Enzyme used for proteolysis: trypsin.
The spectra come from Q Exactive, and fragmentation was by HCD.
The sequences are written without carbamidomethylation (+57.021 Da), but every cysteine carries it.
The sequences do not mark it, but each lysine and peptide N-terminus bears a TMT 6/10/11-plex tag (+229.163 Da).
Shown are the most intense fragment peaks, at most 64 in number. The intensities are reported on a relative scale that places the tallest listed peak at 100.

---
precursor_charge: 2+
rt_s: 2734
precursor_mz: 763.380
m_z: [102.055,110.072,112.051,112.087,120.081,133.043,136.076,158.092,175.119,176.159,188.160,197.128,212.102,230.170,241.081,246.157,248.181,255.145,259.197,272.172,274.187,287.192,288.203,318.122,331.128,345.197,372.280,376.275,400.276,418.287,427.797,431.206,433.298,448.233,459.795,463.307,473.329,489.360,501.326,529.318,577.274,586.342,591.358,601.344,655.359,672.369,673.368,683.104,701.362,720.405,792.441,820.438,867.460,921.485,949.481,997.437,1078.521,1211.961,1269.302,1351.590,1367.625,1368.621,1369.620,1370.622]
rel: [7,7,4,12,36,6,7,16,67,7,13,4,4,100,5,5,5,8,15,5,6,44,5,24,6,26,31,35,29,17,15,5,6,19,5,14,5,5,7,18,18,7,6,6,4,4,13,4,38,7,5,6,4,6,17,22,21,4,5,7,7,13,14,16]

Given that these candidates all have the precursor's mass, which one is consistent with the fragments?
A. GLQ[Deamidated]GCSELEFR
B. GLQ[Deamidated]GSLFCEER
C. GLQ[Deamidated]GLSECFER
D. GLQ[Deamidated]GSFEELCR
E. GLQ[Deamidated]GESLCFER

GLQ[Deamidated]GSFEELCR, choice D.

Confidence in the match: very high, 99%
Labelled peaks: 102.055 = immonium E; 112.087 = immonium R-NH3; 120.081 = immonium F; 133.043 = immonium C(cam); 158.092 = y1-NH3; 175.119 = y1; 230.170 = cleaved tag; 259.197 = a1; 287.192 = b1; 318.122 = y2-NH3; 372.280 = a2; 400.276 = b2; 431.206 = y3-NH3; 448.233 = y3; 501.326 = a3; 529.318 = b3; 577.274 = y4; 586.342 = b4; 655.359 = b5-H2O; 673.368 = b5; 792.441 = a6; 820.438 = b6; 921.485 = a7; 949.481 = b7; 997.437 = y8; 1078.521 = b8